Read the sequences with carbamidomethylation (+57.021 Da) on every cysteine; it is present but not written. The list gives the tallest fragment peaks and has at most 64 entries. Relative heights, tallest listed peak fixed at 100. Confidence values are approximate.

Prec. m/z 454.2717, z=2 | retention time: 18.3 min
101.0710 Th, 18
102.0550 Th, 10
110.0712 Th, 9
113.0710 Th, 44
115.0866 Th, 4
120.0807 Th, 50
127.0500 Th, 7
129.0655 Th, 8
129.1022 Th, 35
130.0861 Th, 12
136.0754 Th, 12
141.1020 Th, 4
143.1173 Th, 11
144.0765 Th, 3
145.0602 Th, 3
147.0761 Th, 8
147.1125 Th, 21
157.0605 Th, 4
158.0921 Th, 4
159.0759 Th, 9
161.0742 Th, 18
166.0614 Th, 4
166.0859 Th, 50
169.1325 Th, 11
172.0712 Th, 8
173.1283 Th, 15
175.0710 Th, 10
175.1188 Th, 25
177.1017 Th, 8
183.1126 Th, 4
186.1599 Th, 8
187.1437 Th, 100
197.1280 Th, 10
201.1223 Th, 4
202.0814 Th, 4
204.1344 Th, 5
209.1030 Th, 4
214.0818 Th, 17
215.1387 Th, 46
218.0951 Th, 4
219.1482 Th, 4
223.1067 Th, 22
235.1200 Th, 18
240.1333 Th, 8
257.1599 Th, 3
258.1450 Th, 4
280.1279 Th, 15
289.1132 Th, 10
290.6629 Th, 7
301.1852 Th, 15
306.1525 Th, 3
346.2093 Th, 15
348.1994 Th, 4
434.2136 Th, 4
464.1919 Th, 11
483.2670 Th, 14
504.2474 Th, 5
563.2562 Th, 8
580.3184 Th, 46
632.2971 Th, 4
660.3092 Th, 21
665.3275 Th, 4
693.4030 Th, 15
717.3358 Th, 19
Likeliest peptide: TLLPHAQK (confidence 99%)
Error: +0.2 ppm
Cleavages seen: 5 of 7
Protein's organism: Mus musculus
Order taken from the database: T1-L2, A6-Q7
Peak assignments: 187.1437 is a2; 580.3184 is y5; 215.1387 is b2; 129.1022 is y1-H2O; 147.1125 is y1; 101.0710 is imm Q; 693.4030 is y6; 346.2093 is y3; 483.2670 is y4; 130.0861 is y1-NH3; 197.1280 is b2-H2O; 110.0712 is imm H; 290.6629 is y5 2+; 434.2136 is internal-PHAQ; 258.1450 is y2-NH3; 348.1994 is internal-LPH; 257.1599 is y2-H2O

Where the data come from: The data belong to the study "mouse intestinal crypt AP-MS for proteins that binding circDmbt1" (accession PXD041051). The specimen is from Mus musculus. Conditions of this sample: material: intestinal crypt protein extract; treatment: control RNA probe pull-down; extract: biotin RNA probe pull-down eluate. The enzyme used for digestion was trypsin. Fragmentation was carried out by HCD, with Q Exactive as the instrument.